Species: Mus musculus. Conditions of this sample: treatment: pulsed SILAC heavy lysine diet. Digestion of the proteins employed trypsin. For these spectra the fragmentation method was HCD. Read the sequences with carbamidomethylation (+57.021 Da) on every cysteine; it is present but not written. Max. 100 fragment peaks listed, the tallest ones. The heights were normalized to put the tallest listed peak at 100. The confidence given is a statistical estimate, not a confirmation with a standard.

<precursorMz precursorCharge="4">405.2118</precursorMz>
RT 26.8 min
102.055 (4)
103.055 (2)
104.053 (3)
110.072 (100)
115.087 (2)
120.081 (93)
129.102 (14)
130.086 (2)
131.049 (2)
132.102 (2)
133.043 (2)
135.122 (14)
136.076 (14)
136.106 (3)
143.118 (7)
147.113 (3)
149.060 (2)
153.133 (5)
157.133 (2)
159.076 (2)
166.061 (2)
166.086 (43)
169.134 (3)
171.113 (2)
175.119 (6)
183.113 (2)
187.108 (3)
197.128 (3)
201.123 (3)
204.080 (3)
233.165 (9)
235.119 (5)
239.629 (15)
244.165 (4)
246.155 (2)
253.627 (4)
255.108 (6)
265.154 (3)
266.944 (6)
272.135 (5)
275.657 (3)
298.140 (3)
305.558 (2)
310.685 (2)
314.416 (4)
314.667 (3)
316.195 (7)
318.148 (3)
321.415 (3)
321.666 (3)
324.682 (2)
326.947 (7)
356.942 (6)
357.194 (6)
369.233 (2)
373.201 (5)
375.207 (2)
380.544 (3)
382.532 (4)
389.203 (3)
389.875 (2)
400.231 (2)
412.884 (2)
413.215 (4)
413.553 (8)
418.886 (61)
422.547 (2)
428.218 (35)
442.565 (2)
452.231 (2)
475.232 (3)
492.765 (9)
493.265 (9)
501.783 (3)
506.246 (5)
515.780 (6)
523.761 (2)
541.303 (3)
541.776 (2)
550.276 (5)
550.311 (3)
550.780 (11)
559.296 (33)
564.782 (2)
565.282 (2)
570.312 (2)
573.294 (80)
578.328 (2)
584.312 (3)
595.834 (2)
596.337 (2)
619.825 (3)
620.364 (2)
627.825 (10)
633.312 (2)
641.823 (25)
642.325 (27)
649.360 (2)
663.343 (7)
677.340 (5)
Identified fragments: 102.06: imm. E, 110.07: imm. H, 120.08: imm. F, 143.12: internal AV-CO, 159.08: internal GT, 166.09: y1, 169.13: internal PV-CO, 171.11: internal AV, 197.13: internal PV, 235.12: internal PH, 253.63: b4++, 255.11: b2-NH3, 265.15: y2, 272.14: b2, 318.15: b5++, 382.53: b10+++, 428.22: b11+++, 475.23: b8++, 506.25: b4, 523.76: b9++, 564.78: b10-NH3++, 565.28: b10-NH3++ isotope, 573.29: b10++, 633.31: b11-NH3++, 641.82: b11++, 642.33: b11++ isotope, 677.34: b12++
Possible sequences:
- DRPHEGTRPVHAVF | 0.99
Mods: none; Formula: C71H108N24O20; Theoretical neutral mass: 1616.8172 Da; Precursor mass error: +0.6 ppm; Intensity explained: 54%; Bonds covered: 9 of 13; Protein match: Coronin-1A (Coro1a, O89053); Residues: 215-228; Neutral mass: 1616.818 Da; Cleavage: one end was not made by the enzyme